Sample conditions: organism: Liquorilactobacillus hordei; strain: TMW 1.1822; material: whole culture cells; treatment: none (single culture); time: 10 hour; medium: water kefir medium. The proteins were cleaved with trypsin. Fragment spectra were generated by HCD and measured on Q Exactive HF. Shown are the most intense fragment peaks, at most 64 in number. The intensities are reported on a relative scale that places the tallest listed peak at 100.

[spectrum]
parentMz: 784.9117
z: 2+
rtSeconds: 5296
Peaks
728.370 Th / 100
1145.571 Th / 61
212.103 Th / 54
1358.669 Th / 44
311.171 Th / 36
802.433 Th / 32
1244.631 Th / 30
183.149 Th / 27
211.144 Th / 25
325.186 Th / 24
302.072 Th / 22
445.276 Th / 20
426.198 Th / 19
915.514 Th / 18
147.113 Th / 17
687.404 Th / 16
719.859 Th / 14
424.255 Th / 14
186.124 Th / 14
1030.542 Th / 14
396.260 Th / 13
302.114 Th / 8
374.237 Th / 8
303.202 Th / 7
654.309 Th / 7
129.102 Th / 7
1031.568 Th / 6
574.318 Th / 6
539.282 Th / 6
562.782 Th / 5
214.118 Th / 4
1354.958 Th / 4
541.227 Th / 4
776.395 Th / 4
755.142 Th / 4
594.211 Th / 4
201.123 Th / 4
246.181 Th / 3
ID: IPNVDDLDLEAAGVK
Match probability: 0.99
Modified residues: none | Molecular formula: C68H113N17O25 | Monoisotopic mass: 1567.8094 Da | Mass error: -0.3 ppm | Bonds covered: 14 of 14 | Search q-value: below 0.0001 | Protein match: Pyridine nucleotide-disulfide oxidoreductase (BSQ49_09190, A0A3Q8CKN7) | Observed mass: 1567.809 Da | Order not fixed by the main ion series: none
Peak annotations:
  728.370 y(14)(2+)
  1145.571 y(11)
  212.103 int PN
  1358.669 y(13)
  311.171 int PNV
  802.433 y(8)
  1244.631 y(12)
  183.149 a(2)
  211.144 b(2)
  325.186 b(3)
  445.276 y(5)
  426.198 int PNVD
  915.514 y(9)
  147.113 y(1)
  687.404 y(7)
  719.859 y(14)-NH3(2+)
  424.255 b(4)
  186.124 int NV-CO
  1030.542 y(10)
  396.260 a(4)
  374.237 y(4)
  303.202 y(3)
  654.309 b(6)
  129.102 y(1)-H2O
  574.318 y(6)
  539.282 b(5)
  214.118 int NV
  541.227 int PNVDD
  776.395 parent-NH3(2+)
  246.181 y(2)